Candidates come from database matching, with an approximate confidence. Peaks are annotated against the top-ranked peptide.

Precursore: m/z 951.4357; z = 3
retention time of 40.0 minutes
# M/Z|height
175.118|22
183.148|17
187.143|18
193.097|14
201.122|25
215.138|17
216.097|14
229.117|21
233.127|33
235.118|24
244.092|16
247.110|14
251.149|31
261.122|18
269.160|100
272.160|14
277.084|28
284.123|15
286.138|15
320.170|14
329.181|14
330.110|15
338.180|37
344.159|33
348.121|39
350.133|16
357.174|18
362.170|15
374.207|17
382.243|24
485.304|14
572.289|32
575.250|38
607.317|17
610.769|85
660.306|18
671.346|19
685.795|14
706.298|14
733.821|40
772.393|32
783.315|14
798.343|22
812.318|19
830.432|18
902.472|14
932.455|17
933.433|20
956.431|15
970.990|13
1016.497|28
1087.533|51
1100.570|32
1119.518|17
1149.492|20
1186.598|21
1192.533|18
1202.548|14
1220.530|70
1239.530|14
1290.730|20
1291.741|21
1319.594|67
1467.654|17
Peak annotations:
- 269.160: y2
- 382.243: y3
- 830.432: y7
- 1016.497: y9
- 1087.533: y10
- 1186.598: y11
- 201.122: b2
- 338.180: b3
- 572.289: b5
- 1149.492: b10
- 575.250: b10²⁺
- 1220.530: b11
- 610.769: b11²⁺
- 1319.594: b12
- 660.306: b12²⁺
- 733.821: b13²⁺
- 798.343: b14²⁺
- 251.149: y2-H2O
- 320.170: b3-H2O
- 1192.533: a11
- 229.117: EV internal
- 235.118: HP internal
- 247.110: VM[Oxidation] internal
- 277.084: M[Oxidation]E internal
- 286.138: VAD internal
- 330.110: M[Oxidation]EA-H2O internal
- 348.121: M[Oxidation]EA internal
- 350.133: DAY internal
- 357.174: AVAD internal
Sequences that fit: {"SIHPHPTM[Dioxidation]SEAVM[Oxidation]EAVADAYGEVIHL": "85%"}
Chemical formula: C123H190N32O42S2
Error: -10.7 ppm
Cleavages seen: 14 of 25
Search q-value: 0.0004
Protein's organism: Flavobacterium johnsoniae
Observed mass: 2851.285 Da
Residues the ladder does not order: S1-I2, P4-H5, P6-E10, D18-A19, Y20-V23, H25-L26

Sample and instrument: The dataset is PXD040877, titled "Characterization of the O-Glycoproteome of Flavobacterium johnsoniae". Origin (species): Flavobacterium johnsoniae UW101. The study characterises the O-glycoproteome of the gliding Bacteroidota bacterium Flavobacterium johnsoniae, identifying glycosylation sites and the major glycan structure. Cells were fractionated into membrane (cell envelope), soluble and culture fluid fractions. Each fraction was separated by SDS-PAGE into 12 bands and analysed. Conditions of this sample: strain: UW101; material: soluble fraction; extract: SDS-PAGE gel bands, trypsin digest. Protein digestion was performed with trypsin. Acquisition was done on Orbitrap Fusion Lumos.